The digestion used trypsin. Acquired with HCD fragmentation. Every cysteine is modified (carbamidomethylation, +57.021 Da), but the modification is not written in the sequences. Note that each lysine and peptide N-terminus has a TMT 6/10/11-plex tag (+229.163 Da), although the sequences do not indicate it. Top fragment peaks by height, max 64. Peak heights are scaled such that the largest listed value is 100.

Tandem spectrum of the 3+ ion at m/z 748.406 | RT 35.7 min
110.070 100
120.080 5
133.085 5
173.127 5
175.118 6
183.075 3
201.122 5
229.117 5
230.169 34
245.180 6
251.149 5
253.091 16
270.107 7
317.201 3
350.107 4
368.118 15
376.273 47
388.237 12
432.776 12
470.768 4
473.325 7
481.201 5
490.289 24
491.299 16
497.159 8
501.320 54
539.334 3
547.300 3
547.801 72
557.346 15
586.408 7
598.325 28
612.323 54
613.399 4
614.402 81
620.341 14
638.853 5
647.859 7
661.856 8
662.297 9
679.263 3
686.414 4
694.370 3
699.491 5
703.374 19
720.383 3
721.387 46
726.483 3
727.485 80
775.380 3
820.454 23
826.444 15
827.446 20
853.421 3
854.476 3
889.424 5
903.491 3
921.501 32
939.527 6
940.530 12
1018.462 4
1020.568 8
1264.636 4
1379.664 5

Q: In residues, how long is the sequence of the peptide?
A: Residue count: 16.

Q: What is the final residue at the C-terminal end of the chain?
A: The residue is lysine (K).

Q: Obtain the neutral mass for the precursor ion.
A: The m/z less the proton mass (1.00728), all multiplied by 3, is 2242.196 Da.

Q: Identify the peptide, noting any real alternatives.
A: SALILHDDEVTVTEDK (secure, 99%)

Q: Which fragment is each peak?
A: y1 376.273; y2 491.299; y3 620.341; y4 721.387; y5 820.454; y6 921.501; y7 1020.568; y9 1264.636; y10 1379.664; b1 317.201; b2 388.237; b3 501.320; b4 614.402; b5 727.485; b6²⁺ 432.776; b7²⁺ 490.289; b8²⁺ 547.801; b9²⁺ 612.323; b10²⁺ 661.856; y4-H2O 703.374; y6-H2O 903.491; a3 473.325; a4 586.408; a5 699.491; int VT-CO 173.127; int VT 201.122; int EV 229.117; int LH 251.149; int HD 253.091; int HDD 368.118; int LHDD 481.201; int HDDE 497.159; imm(H) 110.070; tag ion 230.169